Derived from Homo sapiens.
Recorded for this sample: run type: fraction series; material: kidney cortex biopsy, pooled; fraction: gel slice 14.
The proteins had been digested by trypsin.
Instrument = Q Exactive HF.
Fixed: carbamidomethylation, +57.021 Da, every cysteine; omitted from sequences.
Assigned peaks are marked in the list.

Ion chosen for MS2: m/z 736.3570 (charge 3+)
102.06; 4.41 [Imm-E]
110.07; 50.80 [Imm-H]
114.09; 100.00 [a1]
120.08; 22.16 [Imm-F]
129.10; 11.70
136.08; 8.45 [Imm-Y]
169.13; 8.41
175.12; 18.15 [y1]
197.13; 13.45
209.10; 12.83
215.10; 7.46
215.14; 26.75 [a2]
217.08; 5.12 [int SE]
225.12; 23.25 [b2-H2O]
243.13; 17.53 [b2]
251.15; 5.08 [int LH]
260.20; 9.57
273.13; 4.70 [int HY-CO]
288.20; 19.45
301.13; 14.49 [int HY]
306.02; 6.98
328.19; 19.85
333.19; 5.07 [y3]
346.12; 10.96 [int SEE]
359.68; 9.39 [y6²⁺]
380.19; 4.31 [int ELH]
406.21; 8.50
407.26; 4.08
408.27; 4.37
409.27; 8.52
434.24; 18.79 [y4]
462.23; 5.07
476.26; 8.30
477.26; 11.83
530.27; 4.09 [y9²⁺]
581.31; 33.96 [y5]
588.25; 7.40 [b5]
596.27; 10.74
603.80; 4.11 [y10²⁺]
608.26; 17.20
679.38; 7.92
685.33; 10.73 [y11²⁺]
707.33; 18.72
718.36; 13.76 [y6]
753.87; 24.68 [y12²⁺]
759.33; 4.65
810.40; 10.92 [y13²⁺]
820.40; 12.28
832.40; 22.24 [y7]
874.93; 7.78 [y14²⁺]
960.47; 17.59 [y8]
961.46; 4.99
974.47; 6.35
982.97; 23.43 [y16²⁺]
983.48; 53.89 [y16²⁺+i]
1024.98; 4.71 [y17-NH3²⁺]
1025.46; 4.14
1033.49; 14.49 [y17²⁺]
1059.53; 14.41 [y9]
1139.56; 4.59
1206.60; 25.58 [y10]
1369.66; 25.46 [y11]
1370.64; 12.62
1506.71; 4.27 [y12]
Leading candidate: (ac)-VTSEELHYFVQNHFTSAR
Certainty: fairly high, 85%
Runners-up: -
Modifications: acetylation on the N-terminus; Molecular formula: C99H143N27O31; Calculated monoisotopic mass: 2206.0443 Da; Mass error: +2.2 ppm; Bond coverage: 15 of 17; Source protein: Cytochrome b-c1 complex subunit 2, mitochondrial (UQCRC2, P22695); Protein positions: 200-217; Species: Homo sapiens; Observed mass: 2206.049 Da; Order not fixed by the main ion series: S3-E4, S16-A17